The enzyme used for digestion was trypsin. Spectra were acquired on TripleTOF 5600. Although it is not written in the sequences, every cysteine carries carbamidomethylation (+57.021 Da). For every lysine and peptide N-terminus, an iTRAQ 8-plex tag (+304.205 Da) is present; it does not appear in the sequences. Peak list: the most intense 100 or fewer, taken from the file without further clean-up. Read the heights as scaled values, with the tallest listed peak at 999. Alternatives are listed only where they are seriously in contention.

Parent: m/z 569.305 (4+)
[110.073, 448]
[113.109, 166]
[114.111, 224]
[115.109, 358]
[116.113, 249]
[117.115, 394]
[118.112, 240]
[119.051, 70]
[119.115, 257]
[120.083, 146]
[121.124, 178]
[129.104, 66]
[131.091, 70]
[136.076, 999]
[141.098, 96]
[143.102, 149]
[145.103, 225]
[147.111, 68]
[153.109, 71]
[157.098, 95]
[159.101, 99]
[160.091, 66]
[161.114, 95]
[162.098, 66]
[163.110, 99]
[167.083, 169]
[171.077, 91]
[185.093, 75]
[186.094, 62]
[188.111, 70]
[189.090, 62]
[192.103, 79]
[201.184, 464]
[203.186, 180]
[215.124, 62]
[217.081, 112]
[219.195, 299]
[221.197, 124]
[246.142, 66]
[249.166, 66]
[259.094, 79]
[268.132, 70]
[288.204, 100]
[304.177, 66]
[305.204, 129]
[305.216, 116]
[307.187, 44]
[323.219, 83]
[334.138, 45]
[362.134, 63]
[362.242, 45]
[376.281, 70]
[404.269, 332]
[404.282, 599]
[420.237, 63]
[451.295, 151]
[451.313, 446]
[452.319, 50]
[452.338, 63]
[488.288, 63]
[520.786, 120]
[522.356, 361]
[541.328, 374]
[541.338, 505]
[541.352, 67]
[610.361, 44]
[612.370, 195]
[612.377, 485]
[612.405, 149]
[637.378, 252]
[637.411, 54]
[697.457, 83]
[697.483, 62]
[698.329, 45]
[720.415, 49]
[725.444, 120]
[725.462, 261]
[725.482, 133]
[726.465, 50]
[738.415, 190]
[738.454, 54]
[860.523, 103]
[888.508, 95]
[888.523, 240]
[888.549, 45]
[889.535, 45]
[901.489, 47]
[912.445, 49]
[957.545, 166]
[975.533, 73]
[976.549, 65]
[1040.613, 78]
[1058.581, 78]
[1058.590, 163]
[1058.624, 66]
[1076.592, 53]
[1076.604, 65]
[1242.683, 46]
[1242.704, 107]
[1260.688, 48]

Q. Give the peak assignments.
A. 451.313 is y1+, 522.356 is y2+, 637.378 is y3+, 901.489 is y5+, 404.282 is b1+, 541.338 is b2+, 612.377 is b3+, 725.462 is b4+, 888.523 is b5+, 488.288 is b6++, 1076.604 is b7+, 1260.688 is b9+, 720.415 is y4-H2O+, 957.545 is b6-H2O+, 1058.590 is b7-H2O+, 1242.683 is b9-H2O+, 376.281 is a1+, 860.523 is a5+, 157.098 is internal-PS-CO, 167.083 is internal-PS-H2O, 185.093 is internal-PS, 217.081 is internal-TD, 110.073 is immonium H, 136.076 is immonium Y, 113.109 is tag reporter, 114.111 is tag reporter, 115.109 is tag reporter, 116.113 is tag reporter, 117.115 is tag reporter, 118.112 is tag reporter, 119.115 is tag reporter, 452.319 is y1+ isotope, 726.465 is b4+ isotope

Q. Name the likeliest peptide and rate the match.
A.
- VHALYSTPSIYTDAK - very strong

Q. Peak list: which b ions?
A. b1, b2, b3, b4, b5, b6, b7 and b9.

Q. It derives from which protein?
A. Alpha-mannosidase (Ahy_B08g089041, A0A444XWI3), residues 367 to 381; number of other genes with the same peptide: 1.